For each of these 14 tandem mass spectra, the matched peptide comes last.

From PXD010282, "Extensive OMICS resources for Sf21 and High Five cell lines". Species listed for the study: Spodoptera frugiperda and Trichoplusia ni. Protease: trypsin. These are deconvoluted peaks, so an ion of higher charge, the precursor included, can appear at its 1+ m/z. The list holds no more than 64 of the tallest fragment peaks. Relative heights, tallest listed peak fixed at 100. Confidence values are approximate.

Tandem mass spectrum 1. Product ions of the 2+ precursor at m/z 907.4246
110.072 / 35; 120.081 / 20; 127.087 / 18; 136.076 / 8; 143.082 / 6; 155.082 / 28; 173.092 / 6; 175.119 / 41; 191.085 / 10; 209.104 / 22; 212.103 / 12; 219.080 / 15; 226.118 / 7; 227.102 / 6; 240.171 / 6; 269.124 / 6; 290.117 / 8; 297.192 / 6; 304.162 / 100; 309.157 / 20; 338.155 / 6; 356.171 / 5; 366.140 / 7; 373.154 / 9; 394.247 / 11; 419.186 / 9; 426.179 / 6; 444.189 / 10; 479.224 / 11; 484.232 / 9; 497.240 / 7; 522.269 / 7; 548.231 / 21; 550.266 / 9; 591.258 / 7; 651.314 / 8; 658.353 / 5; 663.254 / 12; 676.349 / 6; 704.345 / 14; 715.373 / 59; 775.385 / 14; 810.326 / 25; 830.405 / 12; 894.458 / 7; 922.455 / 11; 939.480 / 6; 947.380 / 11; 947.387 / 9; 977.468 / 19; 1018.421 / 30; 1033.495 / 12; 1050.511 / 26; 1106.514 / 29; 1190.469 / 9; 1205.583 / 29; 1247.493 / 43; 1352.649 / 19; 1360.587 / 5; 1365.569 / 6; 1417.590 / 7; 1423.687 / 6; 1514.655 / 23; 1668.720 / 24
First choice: SMATAFVEFDGPSAVER
Assignment confidence: 99%
Modifications: none
Error: -0.3 ppm
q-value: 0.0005
Stretches of unproven order: S1-M2, P12-V15
What each peak is: {"y1": 175.119, "y2": 304.162, "y6": 658.353, "y7": 715.373, "y8": 830.405, "y9": 977.468, "y10": 1106.514, "y11": 1205.583, "y12": 1352.649, "y13": 1423.687, "b2": 219.080, "b3": 290.117, "b4-H2O": 373.154, "b5-H2O": 444.189, "b6-H2O": 591.258, "a2": 191.085, "immonium F": 120.081}

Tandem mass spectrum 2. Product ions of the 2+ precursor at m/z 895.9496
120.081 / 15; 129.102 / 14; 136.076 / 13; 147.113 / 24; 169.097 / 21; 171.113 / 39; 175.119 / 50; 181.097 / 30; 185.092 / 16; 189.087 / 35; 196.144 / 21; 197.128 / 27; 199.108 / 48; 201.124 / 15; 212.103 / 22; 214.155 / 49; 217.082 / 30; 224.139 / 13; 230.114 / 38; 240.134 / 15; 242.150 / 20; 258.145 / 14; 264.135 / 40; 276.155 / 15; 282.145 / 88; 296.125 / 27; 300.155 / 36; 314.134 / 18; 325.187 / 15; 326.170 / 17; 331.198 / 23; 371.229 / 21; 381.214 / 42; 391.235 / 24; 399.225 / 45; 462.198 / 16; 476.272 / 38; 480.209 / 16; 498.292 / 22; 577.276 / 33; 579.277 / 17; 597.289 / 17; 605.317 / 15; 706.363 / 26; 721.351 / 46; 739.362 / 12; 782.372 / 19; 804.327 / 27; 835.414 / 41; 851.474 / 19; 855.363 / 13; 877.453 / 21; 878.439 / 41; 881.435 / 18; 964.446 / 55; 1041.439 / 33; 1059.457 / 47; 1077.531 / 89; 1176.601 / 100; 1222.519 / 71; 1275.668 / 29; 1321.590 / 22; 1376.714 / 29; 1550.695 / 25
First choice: SEPTTVVLEETESLEK
Assignment confidence: 99%
Modifications: none
Error: +0.7 ppm
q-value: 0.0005
Protein match: Muscle-specific protein 300 kDa isoform X1 (LOC118265080, A0A9R0F4L3)
Location: 12782-12797
Stretches of unproven order: S1-E2, S13-L14
What each peak is: {"y1": 147.113, "y2": 276.155, "y4": 476.272, "y5": 605.317, "y6": 706.363, "y8": 964.446, "y9": 1077.531, "y10": 1176.601, "y11": 1275.668, "y12": 1376.714, "b2": 217.082, "b3": 314.134, "y1-H2O": 129.102, "y2-H2O": 258.145, "y3-H2O": 371.229, "b3-H2O": 296.125, "b6-H2O": 597.289, "a2": 189.087, "int. PTT-H2O": 282.145, "int. PTT": 300.155, "int. PTTV": 399.225, "int. PTTVV": 498.292}

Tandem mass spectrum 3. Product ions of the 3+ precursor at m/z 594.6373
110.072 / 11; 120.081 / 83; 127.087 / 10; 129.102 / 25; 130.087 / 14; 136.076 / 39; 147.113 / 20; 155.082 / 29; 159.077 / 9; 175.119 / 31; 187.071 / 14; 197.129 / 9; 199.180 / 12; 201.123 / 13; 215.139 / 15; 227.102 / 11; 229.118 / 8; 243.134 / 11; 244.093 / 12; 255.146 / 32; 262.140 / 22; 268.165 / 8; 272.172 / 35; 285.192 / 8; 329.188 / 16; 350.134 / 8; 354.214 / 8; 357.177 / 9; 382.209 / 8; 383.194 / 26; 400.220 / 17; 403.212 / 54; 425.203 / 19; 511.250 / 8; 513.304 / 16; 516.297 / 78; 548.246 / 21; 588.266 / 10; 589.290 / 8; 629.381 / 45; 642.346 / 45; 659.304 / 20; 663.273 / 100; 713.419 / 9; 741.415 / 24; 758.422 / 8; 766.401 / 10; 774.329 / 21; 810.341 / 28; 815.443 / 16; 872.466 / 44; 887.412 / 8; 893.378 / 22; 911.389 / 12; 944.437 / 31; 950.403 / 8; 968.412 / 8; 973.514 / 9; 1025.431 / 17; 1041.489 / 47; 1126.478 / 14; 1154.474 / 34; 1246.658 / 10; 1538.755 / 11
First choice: KGVDIEVPGLDAYYDK
Assignment confidence: 99%
Modifications: none
Error: +1.0 ppm
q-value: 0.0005
Protein match: Spectrin beta chain, non-erythrocytic 2 (LOC118267743, A0A9R0EVR2)
Location: 12-27
Stretches of unproven order: K1-V3
What each peak is: {"y1": 147.113, "y2": 262.140, "y3": 425.203, "y4": 588.266, "y5": 659.304, "y6": 774.329, "y7": 887.412, "y8": 944.437, "y9": 1041.489, "b3": 285.192, "b4": 400.220, "b5": 513.304, "b6": 642.346, "b7": 741.415, "y1-H2O": 129.102, "y1-NH3": 130.087, "b3-NH3": 268.165, "b4-H2O": 382.209, "b4-NH3": 383.194, "a7": 713.419, "int. DAY": 350.134, "int. GLDA": 357.177, "immonium Y": 136.076}

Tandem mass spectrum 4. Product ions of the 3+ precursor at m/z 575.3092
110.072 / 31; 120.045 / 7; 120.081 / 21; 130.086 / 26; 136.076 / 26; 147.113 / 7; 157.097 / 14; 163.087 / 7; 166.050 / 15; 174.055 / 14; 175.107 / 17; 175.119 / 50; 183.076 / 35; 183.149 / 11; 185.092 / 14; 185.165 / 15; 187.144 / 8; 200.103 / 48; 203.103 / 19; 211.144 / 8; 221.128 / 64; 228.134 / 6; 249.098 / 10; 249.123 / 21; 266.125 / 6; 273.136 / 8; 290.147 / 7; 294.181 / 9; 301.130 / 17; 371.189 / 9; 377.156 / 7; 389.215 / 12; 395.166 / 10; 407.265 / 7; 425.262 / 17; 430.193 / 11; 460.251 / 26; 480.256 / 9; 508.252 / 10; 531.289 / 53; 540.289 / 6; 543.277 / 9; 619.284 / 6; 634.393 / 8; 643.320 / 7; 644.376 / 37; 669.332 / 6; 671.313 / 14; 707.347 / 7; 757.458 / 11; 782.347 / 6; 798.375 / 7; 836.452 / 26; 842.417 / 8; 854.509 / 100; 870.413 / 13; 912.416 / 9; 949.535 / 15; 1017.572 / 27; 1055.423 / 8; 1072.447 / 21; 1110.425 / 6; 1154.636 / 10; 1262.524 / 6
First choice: AQLEQHYPLLAAVDR
Assignment confidence: 99%
Modifications: none
Error: +0.3 ppm
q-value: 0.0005
Stretches of unproven order: A1-Q2, L3-Q5
What each peak is: {"y1": 175.119, "y2": 290.147, "y3": 389.215, "y4": 460.251, "y5": 531.289, "y6": 644.376, "y7": 757.458, "y8": 854.509, "y9": 1017.572, "y10": 1154.636, "b2": 200.103, "b6": 707.347, "b7": 870.413, "b2-NH3": 183.076, "a7": 842.417, "int. PL-CO": 183.149, "int. PL": 211.144, "int. QH": 266.125, "int. HY-CO": 273.136, "int. HY": 301.130, "int. EQH-H2O": 377.156, "int. EQH": 395.166, "int. LEQH": 508.252, "immonium H": 110.072, "immonium Y": 136.076}

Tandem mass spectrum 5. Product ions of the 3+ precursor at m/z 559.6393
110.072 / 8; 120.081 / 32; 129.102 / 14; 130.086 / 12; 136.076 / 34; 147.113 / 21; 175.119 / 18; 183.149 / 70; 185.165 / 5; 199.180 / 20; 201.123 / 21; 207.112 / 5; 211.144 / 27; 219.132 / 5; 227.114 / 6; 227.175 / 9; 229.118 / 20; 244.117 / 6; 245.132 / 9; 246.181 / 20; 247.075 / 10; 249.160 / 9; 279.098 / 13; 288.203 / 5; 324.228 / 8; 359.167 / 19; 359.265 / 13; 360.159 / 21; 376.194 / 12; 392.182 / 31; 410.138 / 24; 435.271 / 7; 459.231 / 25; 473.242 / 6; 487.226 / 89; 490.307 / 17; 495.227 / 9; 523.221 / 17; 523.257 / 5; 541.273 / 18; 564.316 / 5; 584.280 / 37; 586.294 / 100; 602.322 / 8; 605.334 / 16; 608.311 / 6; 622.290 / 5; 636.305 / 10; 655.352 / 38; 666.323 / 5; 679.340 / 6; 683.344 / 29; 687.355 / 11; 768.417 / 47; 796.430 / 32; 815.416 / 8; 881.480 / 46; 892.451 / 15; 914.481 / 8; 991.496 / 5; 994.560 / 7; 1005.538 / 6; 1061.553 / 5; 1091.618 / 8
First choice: SRDQVPILYDMLVK
Assignment confidence: 99%
Modifications: none
Error: -0.4 ppm
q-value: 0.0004
Stretches of unproven order: S1-D3, L8-Y9
What each peak is: {"y1": 147.113, "y2": 246.181, "y3": 359.265, "y4": 490.307, "y5": 605.334, "y7": 881.480, "y8": 994.560, "y9": 1091.618, "b3": 359.167, "b4": 487.226, "b4(2+)": 244.117, "b5": 586.294, "b6": 683.344, "b7": 796.430, "y1-H2O": 129.102, "y1-NH3": 130.086, "b2-NH3": 227.114, "b6-NH3": 666.323, "a4": 459.231, "a6": 655.352, "int. PI-CO": 183.149, "int. IL-CO": 199.180, "int. PI": 211.144, "int. IL": 227.175, "int. ML": 245.132, "int. DM": 247.075, "int. YD": 279.098, "int. PIL": 324.228, "int. DML": 360.159, "int. LYD": 392.182, "int. YDM": 410.138, "int. LYDM": 523.221, "int. PILYD": 602.322, "immonium Y": 136.076}

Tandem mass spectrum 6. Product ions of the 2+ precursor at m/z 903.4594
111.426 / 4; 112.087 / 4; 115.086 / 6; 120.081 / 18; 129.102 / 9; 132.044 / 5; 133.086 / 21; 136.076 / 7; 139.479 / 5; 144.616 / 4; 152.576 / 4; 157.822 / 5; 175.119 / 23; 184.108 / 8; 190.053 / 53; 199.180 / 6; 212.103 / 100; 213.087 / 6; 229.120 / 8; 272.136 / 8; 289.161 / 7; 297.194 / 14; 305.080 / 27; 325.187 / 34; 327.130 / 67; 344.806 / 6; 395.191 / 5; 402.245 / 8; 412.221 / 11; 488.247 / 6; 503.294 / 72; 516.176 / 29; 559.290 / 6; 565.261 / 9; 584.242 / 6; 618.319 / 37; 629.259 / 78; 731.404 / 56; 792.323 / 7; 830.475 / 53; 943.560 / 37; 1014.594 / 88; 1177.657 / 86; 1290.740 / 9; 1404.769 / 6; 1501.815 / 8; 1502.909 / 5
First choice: [Acetyl]-M[Oxidation]DPNIYALVLDTLNR
Assignment confidence: 99%
Modifications: acetylation on the N-terminus and oxidation on M1
Error: +0.7 ppm
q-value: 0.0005
Stretches of unproven order: P3-N4
What each peak is: {"y1": 175.119, "y2": 289.161, "y3": 402.245, "y4": 503.294, "y5": 618.319, "y6": 731.404, "y7": 830.475, "y8": 943.560, "y9": 1014.594, "y10": 1177.657, "y11": 1290.740, "b1": 190.053, "b2": 305.080, "b4": 516.176, "b5": 629.259, "b6": 792.323, "y2-NH3": 272.136, "b5-CH4SO": 565.261, "int. PN-CO": 184.108, "int. PN": 212.103, "int. DP": 213.087, "int. LD": 229.120, "int. PNI": 325.187, "int. DPN": 327.130, "int. PNIY": 488.247, "int. PNIYA": 559.290, "immonium R-NH3": 112.087, "immonium Y": 136.076}

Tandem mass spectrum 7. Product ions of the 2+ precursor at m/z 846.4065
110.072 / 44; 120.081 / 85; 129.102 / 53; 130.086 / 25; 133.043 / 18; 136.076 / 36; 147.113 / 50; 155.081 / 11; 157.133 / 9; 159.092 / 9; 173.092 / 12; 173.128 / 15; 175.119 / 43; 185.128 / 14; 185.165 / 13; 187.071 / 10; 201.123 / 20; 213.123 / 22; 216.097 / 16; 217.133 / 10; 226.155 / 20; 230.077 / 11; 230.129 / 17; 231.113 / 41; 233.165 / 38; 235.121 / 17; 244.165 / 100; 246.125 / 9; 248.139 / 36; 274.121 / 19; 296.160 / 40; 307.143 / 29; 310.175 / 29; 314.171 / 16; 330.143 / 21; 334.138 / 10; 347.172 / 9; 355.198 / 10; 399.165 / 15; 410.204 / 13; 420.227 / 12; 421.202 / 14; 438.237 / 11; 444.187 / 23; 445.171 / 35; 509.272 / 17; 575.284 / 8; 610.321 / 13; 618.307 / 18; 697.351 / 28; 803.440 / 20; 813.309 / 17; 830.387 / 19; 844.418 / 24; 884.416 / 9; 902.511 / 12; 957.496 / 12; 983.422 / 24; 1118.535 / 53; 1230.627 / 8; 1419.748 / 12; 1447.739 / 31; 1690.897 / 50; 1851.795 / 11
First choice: QFADIC[Carbamidomethyl]LFSTAQYK
Assignment confidence: 99%
Modifications: carbamidomethylation on C6
Error: -2.4 ppm
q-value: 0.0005
Stretches of unproven order: Q1-A3
What each peak is: {"y1": 147.113, "y2": 310.175, "y3": 438.237, "y4": 509.272, "y5": 610.321, "y6": 697.351, "y7": 844.418, "y8": 957.496, "y10": 1230.627, "b3": 347.172, "b5": 575.284, "y1-H2O": 129.102, "y1-NH3": 130.086, "y3-H2O": 420.227, "y3-NH3": 421.202, "b3-NH3": 330.143, "b4-H2O": 444.187, "b4-NH3": 445.171, "b7-H2O": 830.387, "a2": 248.139, "int. FAD": 334.138, "immonium F": 120.081, "immonium C(cam)": 133.043, "immonium Y": 136.076}

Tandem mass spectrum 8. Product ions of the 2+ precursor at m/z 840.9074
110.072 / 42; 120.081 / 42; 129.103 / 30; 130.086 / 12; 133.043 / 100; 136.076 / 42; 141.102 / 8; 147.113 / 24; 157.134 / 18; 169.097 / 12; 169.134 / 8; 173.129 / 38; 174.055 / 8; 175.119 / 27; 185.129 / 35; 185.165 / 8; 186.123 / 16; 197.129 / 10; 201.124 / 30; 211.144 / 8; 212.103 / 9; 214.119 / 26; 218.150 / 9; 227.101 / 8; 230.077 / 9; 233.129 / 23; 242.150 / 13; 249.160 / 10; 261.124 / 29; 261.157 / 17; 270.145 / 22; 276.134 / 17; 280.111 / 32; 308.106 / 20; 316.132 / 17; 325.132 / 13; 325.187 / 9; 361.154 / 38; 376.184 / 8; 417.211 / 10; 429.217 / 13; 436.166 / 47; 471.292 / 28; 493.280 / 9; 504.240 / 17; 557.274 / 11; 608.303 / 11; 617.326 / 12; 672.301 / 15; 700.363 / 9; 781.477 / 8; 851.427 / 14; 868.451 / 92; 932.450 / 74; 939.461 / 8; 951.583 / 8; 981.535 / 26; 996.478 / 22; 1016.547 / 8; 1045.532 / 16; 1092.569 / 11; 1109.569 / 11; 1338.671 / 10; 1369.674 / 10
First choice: SLC[Carbamidomethyl]FQLPAM[Oxidation]LQDNK
Assignment confidence: 99%
Modifications: carbamidomethylation on C3 and oxidation on M9
Error: -0.5 ppm
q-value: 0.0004
Stretches of unproven order: S1-L2, F4-Q5, P7-M9
What each peak is: {"y1": 147.113, "y2": 261.157, "y3": 376.184, "y4": 504.240, "y5": 617.326, "y8": 932.450, "y9": 1045.532, "b2": 201.124, "b3": 361.154, "y1-H2O": 129.103, "y1-NH3": 130.086, "y6-CH4SO": 700.363, "y8-CH4SO": 868.451, "y9-CH4SO": 981.535, "a2": 173.129, "int. PAM[Oxidation]": 316.132, "int. LPAM[Oxidation]": 429.217, "int. C[Carbamidomethyl]FQ": 436.166, "int. PAM[Oxidation]LQ": 557.274, "int. PAM[Oxidation]LQD": 672.301, "immonium F": 120.081, "immonium C(cam)": 133.043}

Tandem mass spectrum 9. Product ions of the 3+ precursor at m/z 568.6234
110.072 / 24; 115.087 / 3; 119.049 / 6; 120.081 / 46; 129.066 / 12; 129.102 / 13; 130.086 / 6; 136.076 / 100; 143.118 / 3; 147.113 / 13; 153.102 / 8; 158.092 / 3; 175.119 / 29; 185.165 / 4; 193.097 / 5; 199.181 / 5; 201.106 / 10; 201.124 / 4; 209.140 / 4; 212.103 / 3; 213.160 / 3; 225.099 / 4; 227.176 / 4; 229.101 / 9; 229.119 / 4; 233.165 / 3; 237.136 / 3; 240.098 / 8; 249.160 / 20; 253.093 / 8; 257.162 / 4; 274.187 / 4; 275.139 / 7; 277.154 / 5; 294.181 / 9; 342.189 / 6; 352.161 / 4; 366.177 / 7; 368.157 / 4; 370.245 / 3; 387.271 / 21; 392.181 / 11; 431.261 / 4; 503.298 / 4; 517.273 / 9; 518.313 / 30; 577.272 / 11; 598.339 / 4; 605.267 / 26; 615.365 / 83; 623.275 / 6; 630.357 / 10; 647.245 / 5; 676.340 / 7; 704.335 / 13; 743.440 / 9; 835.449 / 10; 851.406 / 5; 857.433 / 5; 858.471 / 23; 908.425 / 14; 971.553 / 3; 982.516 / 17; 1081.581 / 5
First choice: EQIDHVFGYPMLVR
Assignment confidence: 99%
Modifications: none
Error: -1.0 ppm
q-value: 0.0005
Stretches of unproven order: E1-H5, G8-Y9
What each peak is: {"y1": 175.119, "y2": 274.187, "y3": 387.271, "y4": 518.313, "y5": 615.365, "y7": 835.449, "y8": 982.516, "y9": 1081.581, "b5": 623.275, "y1-NH3": 158.092, "y2-NH3": 257.162, "y3-NH3": 370.245, "y5-NH3": 598.339, "b2-H2O": 240.098, "b5-H2O": 605.267, "b6-H2O": 704.335, "b7-H2O": 851.406, "b8-H2O": 908.425, "int. LV-CO": 185.165, "int. PM-CO": 201.106, "int. ID-CO": 201.124, "int. HV-CO": 209.140, "int. LV": 213.160, "int. DH-CO": 225.099, "int. PM": 229.101, "int. ID": 229.119, "int. HV": 237.136, "int. DH": 253.093, "int. DHV": 352.161, "int. IDH": 366.177, "int. FGY": 368.157, "immonium H": 110.072, "immonium F": 120.081, "immonium Y": 136.076}

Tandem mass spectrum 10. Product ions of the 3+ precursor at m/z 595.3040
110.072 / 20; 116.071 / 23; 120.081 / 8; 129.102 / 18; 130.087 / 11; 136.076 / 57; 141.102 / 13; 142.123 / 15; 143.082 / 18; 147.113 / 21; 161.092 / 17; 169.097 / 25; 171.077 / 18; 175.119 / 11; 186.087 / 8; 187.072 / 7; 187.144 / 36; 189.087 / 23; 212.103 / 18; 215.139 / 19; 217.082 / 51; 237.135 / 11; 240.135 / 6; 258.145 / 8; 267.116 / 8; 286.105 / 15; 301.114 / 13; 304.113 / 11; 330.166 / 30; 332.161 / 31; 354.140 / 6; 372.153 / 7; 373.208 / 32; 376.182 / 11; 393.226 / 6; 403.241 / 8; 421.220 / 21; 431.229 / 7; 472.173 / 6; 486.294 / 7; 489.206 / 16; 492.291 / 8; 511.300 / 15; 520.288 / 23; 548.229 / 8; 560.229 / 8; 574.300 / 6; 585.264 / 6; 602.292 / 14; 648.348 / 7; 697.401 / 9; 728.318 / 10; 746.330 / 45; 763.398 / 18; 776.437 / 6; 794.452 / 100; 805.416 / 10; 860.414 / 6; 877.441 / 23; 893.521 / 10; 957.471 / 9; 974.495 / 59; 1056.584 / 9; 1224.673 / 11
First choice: STDANAPAYVPSVHVQK
Assignment confidence: 99%
Modifications: none
Error: +0.1 ppm
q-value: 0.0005
Stretches of unproven order: S1-T2, A4-A6, P7-A8, S12-V13, H14-Q16
What each peak is: {"y1": 147.113, "y4": 511.300, "y6": 697.401, "y7": 794.452, "y8": 893.521, "y9": 1056.584, "y11": 1224.673, "b2": 189.087, "b3": 304.113, "b6": 560.229, "b8": 728.318, "y1-H2O": 129.102, "y1-NH3": 130.087, "y2-NH3": 258.145, "y7-H2O": 776.437, "b2-H2O": 171.077, "b3-H2O": 286.105, "b5-NH3": 472.173, "a2": 161.092, "int. APA": 240.135, "int. DAN": 301.114, "int. PAY": 332.161, "int. DANA": 372.153, "int. PSVH": 421.220, "int. PAYV": 431.229, "int. PSVHV": 520.288, "int. PSVHVQ": 648.348, "immonium H": 110.072, "immonium Y": 136.076}

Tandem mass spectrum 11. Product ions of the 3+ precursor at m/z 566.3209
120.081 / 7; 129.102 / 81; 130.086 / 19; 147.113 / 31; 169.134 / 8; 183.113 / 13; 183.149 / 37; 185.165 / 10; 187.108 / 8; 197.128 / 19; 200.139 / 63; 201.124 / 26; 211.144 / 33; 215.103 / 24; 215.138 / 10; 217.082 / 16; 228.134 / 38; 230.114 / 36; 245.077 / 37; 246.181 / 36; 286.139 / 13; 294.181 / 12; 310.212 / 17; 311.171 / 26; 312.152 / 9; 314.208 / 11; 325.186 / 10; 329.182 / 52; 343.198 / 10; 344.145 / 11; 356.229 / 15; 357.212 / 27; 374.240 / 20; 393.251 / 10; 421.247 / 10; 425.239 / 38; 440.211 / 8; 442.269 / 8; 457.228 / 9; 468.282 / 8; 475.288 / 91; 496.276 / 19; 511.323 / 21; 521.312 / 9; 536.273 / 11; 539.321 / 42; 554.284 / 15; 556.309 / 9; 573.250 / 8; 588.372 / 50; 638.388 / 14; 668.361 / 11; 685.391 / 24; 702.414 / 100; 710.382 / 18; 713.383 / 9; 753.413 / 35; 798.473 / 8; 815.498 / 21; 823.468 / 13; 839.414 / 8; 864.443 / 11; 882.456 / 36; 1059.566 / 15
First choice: AKEPIVDELNLTQVK
Assignment confidence: 99%
Modifications: none
Error: +0.1 ppm
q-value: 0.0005
Protein match: SFRICE_023454 (SFRICE_023454, A0A2H1VXP1)
Location: 1314-1328
Stretches of unproven order: A1-K2, P4-I5
What each peak is: {"y1": 147.113, "y2": 246.181, "y3": 374.240, "y4": 475.288, "y5": 588.372, "y6": 702.414, "y7": 815.498, "y9": 1059.566, "b2": 200.139, "b3": 329.182, "b5": 539.321, "b6": 638.388, "b7": 753.413, "b8": 882.456, "y1-H2O": 129.102, "y1-NH3": 130.086, "y3-H2O": 356.229, "y3-NH3": 357.212, "y6-NH3": 685.391, "y6-NH3(2+)": 343.198, "y7-NH3": 798.473, "b2-NH3": 183.113, "b3-H2O": 311.171, "b3-NH3": 312.152, "b5-H2O": 521.312, "b8-H2O": 864.443, "a5": 511.323, "int. PI-CO": 183.149, "int. VD-CO": 187.108, "int. LT-H2O": 197.128, "int. PI": 211.144, "int. VD": 215.103, "int. LT": 215.138, "int. DE-CO": 217.082, "int. LN": 228.134, "int. TQ": 230.114, "int. DE": 245.077, "int. PIV": 310.212, "int. VDE": 344.145, "int. PIVD": 425.239, "int. LNLT": 442.269, "int. IVDE": 457.228, "int. KEPI": 468.282, "int. PIVDE": 554.284}

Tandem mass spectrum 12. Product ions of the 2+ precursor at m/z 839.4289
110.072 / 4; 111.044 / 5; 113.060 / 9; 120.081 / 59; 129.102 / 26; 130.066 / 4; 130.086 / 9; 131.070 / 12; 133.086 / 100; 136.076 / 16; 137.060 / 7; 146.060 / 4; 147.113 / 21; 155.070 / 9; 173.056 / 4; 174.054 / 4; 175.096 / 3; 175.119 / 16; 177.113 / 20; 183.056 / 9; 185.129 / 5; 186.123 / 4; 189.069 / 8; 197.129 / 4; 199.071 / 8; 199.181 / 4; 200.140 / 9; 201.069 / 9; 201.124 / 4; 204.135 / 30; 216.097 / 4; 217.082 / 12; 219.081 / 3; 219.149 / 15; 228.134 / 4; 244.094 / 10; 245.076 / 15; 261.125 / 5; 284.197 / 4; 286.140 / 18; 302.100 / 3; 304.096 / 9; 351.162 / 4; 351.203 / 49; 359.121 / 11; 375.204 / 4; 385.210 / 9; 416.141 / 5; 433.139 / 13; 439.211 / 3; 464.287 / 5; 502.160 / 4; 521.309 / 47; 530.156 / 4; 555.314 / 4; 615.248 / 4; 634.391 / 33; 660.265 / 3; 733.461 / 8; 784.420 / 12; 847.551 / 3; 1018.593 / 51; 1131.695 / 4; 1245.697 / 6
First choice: MGDENIGDIVIGLFGK
Assignment confidence: 99%
Modifications: none
Error: -0.7 ppm
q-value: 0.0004
Protein match: Peptidyl-prolyl cis-trans isomerase (LOC118266399, A0A2H1VPI2)
Location: 38-53
Stretches of unproven order: M1-G2, N5-I6, G7-I9
What each peak is: {"y1": 147.113, "y2": 204.135, "y3": 351.203, "y4": 464.287, "y5": 521.309, "y6": 634.391, "y7": 733.461, "y10": 1018.593, "b2": 189.069, "b3": 304.096, "b4": 433.139, "b6": 660.265, "y1-H2O": 129.102, "y1-NH3": 130.086, "y2-H2O": 186.123, "b5-NH3": 530.156, "int. GD": 173.056, "int. NI-CO": 200.140, "int. EN-CO": 216.097, "int. DE-CO": 217.082, "int. NI": 228.134, "int. EN": 244.094, "int. DE": 245.076, "int. IGL": 284.197, "int. IGD": 286.140, "int. GDE": 302.100, "int. DEN": 359.121, "int. GLFG": 375.204, "int. GDIV": 385.210, "int. GDEN": 416.141, "immonium F": 120.081}

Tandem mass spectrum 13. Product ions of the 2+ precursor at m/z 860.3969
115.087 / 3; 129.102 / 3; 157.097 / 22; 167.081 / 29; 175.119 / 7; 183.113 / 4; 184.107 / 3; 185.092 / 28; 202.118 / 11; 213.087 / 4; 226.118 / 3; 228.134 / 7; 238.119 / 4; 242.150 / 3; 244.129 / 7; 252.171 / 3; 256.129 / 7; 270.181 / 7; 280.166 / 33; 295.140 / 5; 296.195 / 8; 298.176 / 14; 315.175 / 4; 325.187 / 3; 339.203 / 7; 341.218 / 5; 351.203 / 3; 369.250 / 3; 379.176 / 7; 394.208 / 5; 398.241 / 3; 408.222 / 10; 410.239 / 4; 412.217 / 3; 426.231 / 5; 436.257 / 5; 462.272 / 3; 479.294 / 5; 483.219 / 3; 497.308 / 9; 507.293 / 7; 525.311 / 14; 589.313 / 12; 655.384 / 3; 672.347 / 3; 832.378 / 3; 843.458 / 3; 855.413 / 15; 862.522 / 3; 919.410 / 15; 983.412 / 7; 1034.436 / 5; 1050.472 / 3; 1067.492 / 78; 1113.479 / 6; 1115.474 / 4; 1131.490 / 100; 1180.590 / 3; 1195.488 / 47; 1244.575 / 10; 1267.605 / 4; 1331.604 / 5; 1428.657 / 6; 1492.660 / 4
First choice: VGAPSLPDSC[Carbamidomethyl]M[Oxidation]PLGM[Oxidation]R
Assignment confidence: 99%
Modifications: carbamidomethylation on C10, oxidation on M11 and oxidation on M15
Error: +0.1 ppm
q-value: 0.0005
Stretches of unproven order: V1-G2, P7-D8, S9-M11, P12-L13, G14-M15
What each peak is: {"y1": 175.119, "y3": 379.176, "y5": 589.313, "y8": 983.412, "y10": 1195.488, "y13": 1492.660, "b2": 157.097, "b3": 228.134, "b4": 325.187, "b5": 412.217, "b11": 1131.490, "y3-CH4SO": 315.175, "y5-CH4SO": 525.311, "y6-CH4SO": 672.347, "y7-CH4SO": 832.378, "y8-CH4SO": 919.410, "y9-CH4SO": 1034.436, "y11-CH4SO": 1244.575, "y12-CH4SO": 1331.604, "y13-CH4SO": 1428.657, "b5-H2O": 394.208, "b6-H2O": 507.293, "b11-H2O": 1113.479, "a2": 129.102, "int. GAP": 226.118, "int. APS-H2O": 238.119, "int. APS": 256.129, "int. PSL-H2O": 280.166, "int. PSL": 298.176}

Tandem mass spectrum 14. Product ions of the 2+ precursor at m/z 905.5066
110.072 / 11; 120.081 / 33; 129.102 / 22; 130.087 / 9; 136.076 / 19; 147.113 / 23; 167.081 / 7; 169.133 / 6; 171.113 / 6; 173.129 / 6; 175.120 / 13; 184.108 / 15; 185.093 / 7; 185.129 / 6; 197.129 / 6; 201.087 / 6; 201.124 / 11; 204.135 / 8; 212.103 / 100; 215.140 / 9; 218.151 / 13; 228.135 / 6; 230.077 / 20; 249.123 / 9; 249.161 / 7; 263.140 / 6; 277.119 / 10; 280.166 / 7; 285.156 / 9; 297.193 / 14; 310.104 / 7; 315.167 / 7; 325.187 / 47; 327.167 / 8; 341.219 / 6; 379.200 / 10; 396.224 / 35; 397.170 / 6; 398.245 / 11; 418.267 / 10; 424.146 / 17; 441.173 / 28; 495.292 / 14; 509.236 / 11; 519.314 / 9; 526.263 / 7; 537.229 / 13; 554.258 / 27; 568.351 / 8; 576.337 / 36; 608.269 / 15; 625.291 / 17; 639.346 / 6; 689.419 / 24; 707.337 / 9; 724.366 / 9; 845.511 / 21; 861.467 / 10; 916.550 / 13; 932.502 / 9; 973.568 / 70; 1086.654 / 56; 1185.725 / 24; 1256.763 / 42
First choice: DNPNIAVIGAGVIGTTVAK
Assignment confidence: 99%
Modifications: none
Error: -0.5 ppm
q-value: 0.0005
Stretches of unproven order: D1-N2, P3-N4, G11-V12, T16-V17
What each peak is: {"y1": 147.113, "y2": 218.151, "y4": 418.267, "y5": 519.314, "y6": 576.337, "y7": 689.419, "y9": 845.511, "y10": 916.550, "y11": 973.568, "y12": 1086.654, "y13": 1185.725, "y14": 1256.763, "b2": 230.077, "b4": 441.173, "b5": 554.258, "b6": 625.291, "b7": 724.366, "y1-H2O": 129.102, "y1-NH3": 130.087, "y2-NH3": 201.124, "b3-NH3": 310.104, "b4-NH3": 424.146, "b5-NH3": 537.229, "b6-NH3": 608.269, "b7-NH3": 707.337, "a5": 526.263, "int. AV": 171.113, "int. NP-CO": 184.108, "int. IA": 185.129, "int. NP": 212.103, "int. NI": 228.135, "int. GAGV": 285.156, "int. PNI": 325.187, "int. AVIG": 341.219, "int. PNIA": 396.224, "int. PNIAV": 495.292}